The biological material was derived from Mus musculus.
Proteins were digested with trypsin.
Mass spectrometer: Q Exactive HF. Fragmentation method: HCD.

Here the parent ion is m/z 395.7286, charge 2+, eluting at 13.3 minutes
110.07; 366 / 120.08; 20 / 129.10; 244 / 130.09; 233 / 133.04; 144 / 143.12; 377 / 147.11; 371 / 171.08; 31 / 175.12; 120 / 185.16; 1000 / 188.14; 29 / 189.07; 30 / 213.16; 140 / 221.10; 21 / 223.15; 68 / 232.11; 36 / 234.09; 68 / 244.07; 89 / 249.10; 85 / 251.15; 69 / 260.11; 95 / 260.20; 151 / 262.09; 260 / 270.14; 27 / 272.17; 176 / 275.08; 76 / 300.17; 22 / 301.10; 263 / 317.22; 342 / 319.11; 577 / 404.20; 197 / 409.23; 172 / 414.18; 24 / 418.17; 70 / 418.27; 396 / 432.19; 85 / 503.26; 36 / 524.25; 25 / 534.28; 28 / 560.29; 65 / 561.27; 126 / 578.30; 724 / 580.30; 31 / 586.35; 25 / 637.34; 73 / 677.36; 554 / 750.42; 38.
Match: IVC[+57.0215]TGLK - very high
Formula: C34H63N9O10S; Theoretical neutral mass: 789.4419 Da; Precursor error: +1.0 ppm; Matched intensity: 74%; Bond coverage: 6 of 6; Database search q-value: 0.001; From protein: NACHT, LRR and PYD domains-containing protein 3 (Nlrp3, Q8R4B8); Organism: Mus musculus; Neutral mass: 789.443 Da
Marked peaks: 129.10 [y(1)-H2O]; 130.09 [y(1)-NH3]; 133.04 [Imm-C(cam)]; 147.11 [y(1)]; 185.16 [a(2)]; 213.16 [b(2)]; 232.11 [internal VC[+57.0215]-CO]; 234.09 [internal C[+57.0215]T-CO]; 244.07 [internal C[+57.0215]T-H2O]; 260.11 [internal VC[+57.0215]]; 260.20 [y(2)]; 262.09 [internal C[+57.0215]T]; 301.10 [internal C[+57.0215]TG-H2O]; 317.22 [y(3)]; 319.11 [internal C[+57.0215]TG]; 418.17 [internal VC[+57.0215]TG]; 418.27 [y(4)]; 432.19 [internal C[+57.0215]TGL]; 560.29 [y(5)-H2O]; 561.27 [y(5)-NH3]; 578.30 [y(5)]; 677.36 [y(6)]